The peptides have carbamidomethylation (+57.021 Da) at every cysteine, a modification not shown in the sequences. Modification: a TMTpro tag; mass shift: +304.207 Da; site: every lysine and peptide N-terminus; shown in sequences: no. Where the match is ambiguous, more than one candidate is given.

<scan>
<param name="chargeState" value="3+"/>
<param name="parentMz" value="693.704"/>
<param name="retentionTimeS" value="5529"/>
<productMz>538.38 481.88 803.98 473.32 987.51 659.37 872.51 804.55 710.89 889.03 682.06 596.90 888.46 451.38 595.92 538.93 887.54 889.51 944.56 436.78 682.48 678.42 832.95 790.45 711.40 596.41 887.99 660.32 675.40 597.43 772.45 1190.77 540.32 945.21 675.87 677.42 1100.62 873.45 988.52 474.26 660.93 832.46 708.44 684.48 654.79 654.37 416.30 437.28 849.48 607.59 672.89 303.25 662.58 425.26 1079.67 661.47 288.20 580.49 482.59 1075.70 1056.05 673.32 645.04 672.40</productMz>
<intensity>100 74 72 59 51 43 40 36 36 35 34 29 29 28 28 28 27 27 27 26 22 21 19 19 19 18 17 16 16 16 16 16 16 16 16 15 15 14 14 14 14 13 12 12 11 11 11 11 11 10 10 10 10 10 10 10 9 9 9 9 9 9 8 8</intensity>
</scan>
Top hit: TGTLTEDGLDLWGIQR
Confidence in the match: 0.90
Matched intensity: 31%; Cleavages seen: 8 of 15; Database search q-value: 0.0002; From protein: Polyamine-transporting ATPase 13A3 (ATP13A3, Q9H7F0); Residues: 500-515; Organism: Homo sapiens; Precursor neutral mass: 2078.090 Da; Order not shown by the fragments: T1-L4, T5-G8, Q15-R16
What each peak is:
y2: 303.25
y3: 416.30
y4: 473.32
y5: 659.37
y6: 772.45
y7: 887.54
b4: 677.42
b8: 1079.67
b8^2: 540.32
b9^2: 596.90
b10^2: 654.37
b11^2: 710.89
b12^2: 803.98
b13^2: 832.46
b14^2: 889.03
y4 13C: 474.26
y5 13C: 660.32

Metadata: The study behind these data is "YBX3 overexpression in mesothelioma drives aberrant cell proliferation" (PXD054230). The material is from Homo sapiens. Conditions of this sample: material: cultured cells; extract: OOPS interface (RNA-bound proteins); mixed conditions: mesothelioma patient-derived cell lines 7T, 8T, 13T and healthy primary control cells. Digestion protease: trypsin. The peptide ions were fragmented by CID; the mass spectrometer was Orbitrap Fusion Lumos. Fragment m/z values are accurate only to about 0.5.